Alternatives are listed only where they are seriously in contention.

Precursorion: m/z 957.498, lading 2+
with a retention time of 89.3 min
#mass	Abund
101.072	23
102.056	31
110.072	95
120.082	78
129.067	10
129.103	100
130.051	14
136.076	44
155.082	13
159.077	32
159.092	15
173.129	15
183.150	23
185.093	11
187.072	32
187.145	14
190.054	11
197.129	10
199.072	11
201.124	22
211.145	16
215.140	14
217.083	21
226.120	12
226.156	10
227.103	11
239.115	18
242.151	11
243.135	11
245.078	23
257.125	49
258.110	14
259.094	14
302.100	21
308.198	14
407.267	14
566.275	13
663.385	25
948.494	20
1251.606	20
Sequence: [Gln->pyro-Glu]-QLGFHSIELNEPPLVHT
Chance of being right: 0.60
Alternatives: another sequence or form, 0.40
Observed mass: 1912.981 Da
Fragment matches: 257.125: y2 +HT; 663.385: y6; 566.275: b5; 1251.606: b11; 102.056: y1-H2O; 239.115: y2-H2O; 197.129: a2; 948.494: p-H2O²⁺; 308.198: internal PPL; 407.267: internal PPLV; 101.072: immonium Q; 110.072: immonium H; 120.082: immonium F

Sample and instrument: Derived from Mus musculus. Recorded for this sample: material: brain; strain: C57BL/KS; genotype: Lepr db/+; health: lean control; time: age 15 weeks. No digest: the peptides were measured without adding a protease. Which fragmentation method? HCD.